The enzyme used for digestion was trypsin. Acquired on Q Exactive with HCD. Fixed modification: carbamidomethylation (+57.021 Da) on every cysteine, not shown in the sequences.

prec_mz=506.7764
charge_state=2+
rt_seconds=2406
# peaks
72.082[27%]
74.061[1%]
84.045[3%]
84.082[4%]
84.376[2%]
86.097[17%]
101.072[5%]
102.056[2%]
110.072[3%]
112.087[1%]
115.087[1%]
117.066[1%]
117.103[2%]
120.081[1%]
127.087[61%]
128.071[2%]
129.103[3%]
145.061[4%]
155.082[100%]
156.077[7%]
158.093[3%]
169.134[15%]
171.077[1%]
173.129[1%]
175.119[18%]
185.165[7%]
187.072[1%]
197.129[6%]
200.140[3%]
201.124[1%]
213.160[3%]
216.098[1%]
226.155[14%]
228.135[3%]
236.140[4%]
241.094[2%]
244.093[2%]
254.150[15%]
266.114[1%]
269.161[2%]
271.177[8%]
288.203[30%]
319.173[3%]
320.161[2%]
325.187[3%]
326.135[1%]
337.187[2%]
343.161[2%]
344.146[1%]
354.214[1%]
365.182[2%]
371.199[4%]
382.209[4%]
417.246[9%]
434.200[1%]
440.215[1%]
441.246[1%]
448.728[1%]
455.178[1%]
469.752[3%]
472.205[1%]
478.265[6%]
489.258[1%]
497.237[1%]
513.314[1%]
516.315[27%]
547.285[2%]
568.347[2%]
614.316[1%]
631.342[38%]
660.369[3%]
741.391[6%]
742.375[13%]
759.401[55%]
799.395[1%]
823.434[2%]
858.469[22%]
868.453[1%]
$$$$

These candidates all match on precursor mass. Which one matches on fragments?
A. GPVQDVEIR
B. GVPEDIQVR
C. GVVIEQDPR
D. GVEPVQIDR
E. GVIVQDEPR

The answer is GPVQDVEIR, option A. The number of matched b and y ions is 12 for A, 4 for B, 3 for C, 2 for D and 3 for E.

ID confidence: near certain
Marked peaks:
m/z 72.082: Imm-V
m/z 84.045: Imm-E-H2O
m/z 86.097: Imm-L/I
m/z 101.072: Imm-Q
m/z 102.056: Imm-E
m/z 112.087: Imm-R-NH3
m/z 127.087: a2
m/z 155.082: b2
m/z 158.093: y1-NH3
m/z 169.134: internal PV-CO
m/z 175.119: y1
m/z 197.129: internal PV
m/z 200.140: internal VQ-CO
m/z 216.098: internal QD-CO
m/z 226.155: a3
m/z 228.135: internal VQ
m/z 236.140: b3-H2O
m/z 244.093: internal QD
m/z 254.150: b3
m/z 271.177: y2-NH3
m/z 288.203: y2
m/z 325.187: internal PVQ
m/z 326.135: internal DVE-H2O
m/z 343.161: internal VQD
m/z 344.146: internal DVE
m/z 354.214: a4
m/z 365.182: b4-NH3
m/z 371.199: y6-H2O(2+)
m/z 382.209: b4
m/z 417.246: y3
m/z 440.215: internal PVQD
m/z 469.752: y8-NH3(2+)
m/z 472.205: internal QDVE
m/z 478.265: y8(2+)
m/z 497.237: b5
m/z 516.315: y4
m/z 614.316: y5-NH3
m/z 631.342: y5
m/z 741.391: y6-H2O
m/z 742.375: y6-NH3
m/z 759.401: y6
m/z 858.469: y7